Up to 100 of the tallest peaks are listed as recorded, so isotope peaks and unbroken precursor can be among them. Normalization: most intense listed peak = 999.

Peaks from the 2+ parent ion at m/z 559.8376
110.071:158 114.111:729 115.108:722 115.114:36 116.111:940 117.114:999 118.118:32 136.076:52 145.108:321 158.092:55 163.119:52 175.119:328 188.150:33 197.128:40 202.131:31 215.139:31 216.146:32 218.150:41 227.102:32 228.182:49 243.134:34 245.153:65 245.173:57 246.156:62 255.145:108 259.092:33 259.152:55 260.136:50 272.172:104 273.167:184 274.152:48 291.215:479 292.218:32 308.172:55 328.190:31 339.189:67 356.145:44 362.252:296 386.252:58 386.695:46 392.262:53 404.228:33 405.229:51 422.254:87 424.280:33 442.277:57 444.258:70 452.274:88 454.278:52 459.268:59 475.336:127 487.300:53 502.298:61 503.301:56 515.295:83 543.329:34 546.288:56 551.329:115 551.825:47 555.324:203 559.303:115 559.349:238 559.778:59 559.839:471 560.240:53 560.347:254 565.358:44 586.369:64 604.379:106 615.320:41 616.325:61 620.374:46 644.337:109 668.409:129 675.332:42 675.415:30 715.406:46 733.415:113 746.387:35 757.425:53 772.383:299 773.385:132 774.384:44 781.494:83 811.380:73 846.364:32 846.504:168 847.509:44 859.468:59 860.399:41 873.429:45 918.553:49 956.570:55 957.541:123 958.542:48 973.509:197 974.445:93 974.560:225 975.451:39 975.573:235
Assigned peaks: 114.111: tag reporter, 115.108: tag reporter, 115.114: tag reporter, 116.111: tag reporter, 117.114: tag reporter, 118.118: tag reporter M+1, 145.108: cleaved tag, 245.173: a1, 273.167: b1, 291.215: y1, 292.218: y1 M+1, 362.252: y2, 386.252: b2, 475.336: y3, 487.300: a3, 515.295: b3, 551.329: precursor-NH3++, 559.839: precursor++, 586.369: y4-H2O, 604.379: y4, 644.337: b4, 715.406: y5-H2O, 733.415: y5, 757.425: b5, 846.504: y6, 847.509: y6 M+1
Candidates, best first: {"(itraq4)-QLEELAK(itraq4)": 0.99}
Explained intensity: 53%; Cleavages seen: 6 of 6; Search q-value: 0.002; Protein: Glutathione synthetase (Gss, P51855); Taxon: Mus musculus; Order taken from the database: none

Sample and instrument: This one is from Mus musculus. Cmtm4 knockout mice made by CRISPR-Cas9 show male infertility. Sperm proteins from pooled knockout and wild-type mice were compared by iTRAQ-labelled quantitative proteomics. Sample conditions: material: sperm; itraq mix: Cmtm4 knockout and wild type. Proteins were cut into peptides with trypsin. Tandem mass spectra were obtained on Q Exactive.